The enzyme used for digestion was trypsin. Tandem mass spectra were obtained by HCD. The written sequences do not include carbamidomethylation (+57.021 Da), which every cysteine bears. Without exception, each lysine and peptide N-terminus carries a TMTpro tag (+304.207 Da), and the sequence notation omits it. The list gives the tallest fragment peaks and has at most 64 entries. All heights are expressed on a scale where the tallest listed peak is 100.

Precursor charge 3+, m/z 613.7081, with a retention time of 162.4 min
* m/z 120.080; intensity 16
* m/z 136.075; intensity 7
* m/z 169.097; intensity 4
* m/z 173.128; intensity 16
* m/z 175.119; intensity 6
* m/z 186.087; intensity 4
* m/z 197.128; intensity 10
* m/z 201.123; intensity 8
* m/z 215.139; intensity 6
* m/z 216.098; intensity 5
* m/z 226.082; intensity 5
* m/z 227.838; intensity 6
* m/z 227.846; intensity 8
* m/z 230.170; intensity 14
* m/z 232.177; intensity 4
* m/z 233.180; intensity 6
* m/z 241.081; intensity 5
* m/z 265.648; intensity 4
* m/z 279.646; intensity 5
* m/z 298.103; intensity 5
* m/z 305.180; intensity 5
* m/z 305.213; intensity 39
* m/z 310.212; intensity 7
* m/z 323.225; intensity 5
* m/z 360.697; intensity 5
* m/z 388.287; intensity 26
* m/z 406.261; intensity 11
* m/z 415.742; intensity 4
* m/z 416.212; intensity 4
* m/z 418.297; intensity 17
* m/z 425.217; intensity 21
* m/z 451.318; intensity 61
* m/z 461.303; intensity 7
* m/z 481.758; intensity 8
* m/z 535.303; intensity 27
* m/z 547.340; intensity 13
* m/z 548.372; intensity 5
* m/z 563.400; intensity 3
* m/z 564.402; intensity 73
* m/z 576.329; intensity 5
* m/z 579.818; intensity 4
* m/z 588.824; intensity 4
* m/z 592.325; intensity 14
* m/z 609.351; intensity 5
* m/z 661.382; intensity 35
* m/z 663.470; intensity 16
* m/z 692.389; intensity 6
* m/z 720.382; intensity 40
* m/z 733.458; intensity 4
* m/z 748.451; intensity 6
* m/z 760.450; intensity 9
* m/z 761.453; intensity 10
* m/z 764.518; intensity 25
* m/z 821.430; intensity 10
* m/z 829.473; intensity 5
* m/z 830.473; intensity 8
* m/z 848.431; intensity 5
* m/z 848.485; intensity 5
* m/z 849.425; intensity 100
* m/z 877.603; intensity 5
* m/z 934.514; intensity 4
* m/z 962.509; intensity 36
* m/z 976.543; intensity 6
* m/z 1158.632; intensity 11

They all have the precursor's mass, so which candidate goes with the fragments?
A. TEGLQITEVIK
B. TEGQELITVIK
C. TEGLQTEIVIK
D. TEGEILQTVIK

TEGQELITVIK (B). Matched b and y ions: 6 for A, 11 for B, 7 for C and 7 for D.

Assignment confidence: 99%
What each peak is: y_1 at 451.318; y_2 at 564.402; y_3 at 663.470; y_4 at 764.518; y_5 at 877.603; b_1 at 406.261; b_2 at 535.303; b_3 at 592.325; b_4 at 720.382; b_5 at 849.425; b_6 at 962.509; b_8-H2O at 1158.632; a_4 at 692.389; a_5 at 821.430; a_6 at 934.514; int TV-CO at 173.128; int GQ at 186.087; int IT-H2O at 197.128; int TV at 201.123; int IT at 215.139; tag ion at 305.213